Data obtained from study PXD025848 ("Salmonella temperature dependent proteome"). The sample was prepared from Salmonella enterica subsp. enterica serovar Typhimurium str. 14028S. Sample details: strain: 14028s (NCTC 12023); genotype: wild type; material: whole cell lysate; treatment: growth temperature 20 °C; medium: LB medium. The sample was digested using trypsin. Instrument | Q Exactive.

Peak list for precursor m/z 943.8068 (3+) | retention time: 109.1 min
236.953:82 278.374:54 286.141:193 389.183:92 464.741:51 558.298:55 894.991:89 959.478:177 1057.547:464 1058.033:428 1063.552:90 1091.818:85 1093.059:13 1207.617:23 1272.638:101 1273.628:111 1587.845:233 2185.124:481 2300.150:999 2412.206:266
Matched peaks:
y11 1063.552
y16 1587.845
y20++ 959.478
y22++ 1057.547
y23 2185.124
y23++ 1093.059
y24 2300.150
y26++ 1272.638
b3 286.141
Shortlist: {"GVEMLDAPVSGGEPKAIDGTLSVMVGGDK": 0.90}
Mods: none
Molecular formula: C120H201N31O43S2
Precursor error: +1.8 ppm
Bonds covered: 7 of 28
Observed mass: 2828.399 Da
Order not shown by the fragments: G1-E3, M4-L5, P8-V9, S10-E13, P14-D18, G19-K29